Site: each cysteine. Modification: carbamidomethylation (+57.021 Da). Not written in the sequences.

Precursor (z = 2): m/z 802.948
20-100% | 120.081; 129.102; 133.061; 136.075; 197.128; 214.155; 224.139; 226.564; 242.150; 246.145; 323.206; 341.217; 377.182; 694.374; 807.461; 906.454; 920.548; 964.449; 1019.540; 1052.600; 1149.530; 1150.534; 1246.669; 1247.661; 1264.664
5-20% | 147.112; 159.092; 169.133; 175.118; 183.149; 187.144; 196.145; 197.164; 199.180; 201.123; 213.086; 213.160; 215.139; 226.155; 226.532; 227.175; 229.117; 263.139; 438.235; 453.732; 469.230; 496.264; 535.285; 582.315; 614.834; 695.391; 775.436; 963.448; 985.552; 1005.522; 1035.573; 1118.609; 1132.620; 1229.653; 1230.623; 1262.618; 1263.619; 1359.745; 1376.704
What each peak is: 242.150 [b2]; 214.155 [a2]; 1052.600 [y9]; 133.061 [y1]; 246.145 [y2]; 341.217 [b3]; 323.206 [b3-18]; 694.374 [internal PKPIEE]; 224.139 [b2-18]; 1247.661 [y11-17]; 1264.664 [y11]; 1246.669 [b11]; 582.315 [internal PIEEI]; 1229.653 [b11-17]; 535.285 [b5-18]; 229.117 [y2-17]; 1359.745 [b12]; 438.235 [internal PDPK]; 469.230 [internal PIEE]; 1035.573 [y9-17]; 614.834 [b11-18^2]
ID: QIVPDPKPIEEIIN
Reliability: fairly confident, 90%
PTMs: none; Formula: C73H121N17O23; Calculated mass: 1603.8821 Da; Intensity explained: 41%; Backbone bonds with an ion: 6 of 13; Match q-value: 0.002; Protein match: Rubrerythrin diiron-binding domain-containing protein (Ferpe_1144, H9UCK2)

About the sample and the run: Species sampled: Fervidobacterium pennivorans DSM 9078. Protein cleavage by trypsin. Instrument = Orbitrap Exploris 480.